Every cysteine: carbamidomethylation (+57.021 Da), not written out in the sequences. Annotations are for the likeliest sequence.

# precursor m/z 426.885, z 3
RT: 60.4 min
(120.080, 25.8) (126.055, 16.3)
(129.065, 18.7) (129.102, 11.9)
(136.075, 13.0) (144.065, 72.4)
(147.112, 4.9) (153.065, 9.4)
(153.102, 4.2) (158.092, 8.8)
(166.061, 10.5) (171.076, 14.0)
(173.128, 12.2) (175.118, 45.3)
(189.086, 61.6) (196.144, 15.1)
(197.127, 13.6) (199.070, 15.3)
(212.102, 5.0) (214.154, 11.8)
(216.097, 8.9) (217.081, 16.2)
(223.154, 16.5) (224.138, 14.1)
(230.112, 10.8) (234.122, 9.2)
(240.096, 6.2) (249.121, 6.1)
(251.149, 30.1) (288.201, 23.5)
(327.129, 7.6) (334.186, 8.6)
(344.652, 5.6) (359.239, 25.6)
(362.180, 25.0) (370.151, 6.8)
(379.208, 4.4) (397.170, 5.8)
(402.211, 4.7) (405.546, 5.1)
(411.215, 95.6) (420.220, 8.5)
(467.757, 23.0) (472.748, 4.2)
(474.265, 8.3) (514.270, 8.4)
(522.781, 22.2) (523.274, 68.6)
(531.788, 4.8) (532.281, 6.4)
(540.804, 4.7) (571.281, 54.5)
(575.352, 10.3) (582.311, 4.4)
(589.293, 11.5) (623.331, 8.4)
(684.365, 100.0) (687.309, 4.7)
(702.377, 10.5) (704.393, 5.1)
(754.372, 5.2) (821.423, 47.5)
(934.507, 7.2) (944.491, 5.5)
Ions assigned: none made
Assignment: unidentified
Neutral mass: 1277.633 Da

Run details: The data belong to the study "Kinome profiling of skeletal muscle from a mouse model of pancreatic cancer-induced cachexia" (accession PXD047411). The sample was prepared from Mus musculus. Sample conditions: strain: C57BL/6J; material: quadriceps muscle; extract: multiplexed kinase inhibitor bead enrichment. The proteins were cleaved with trypsin. Acquisition: HCD on Q Exactive HF.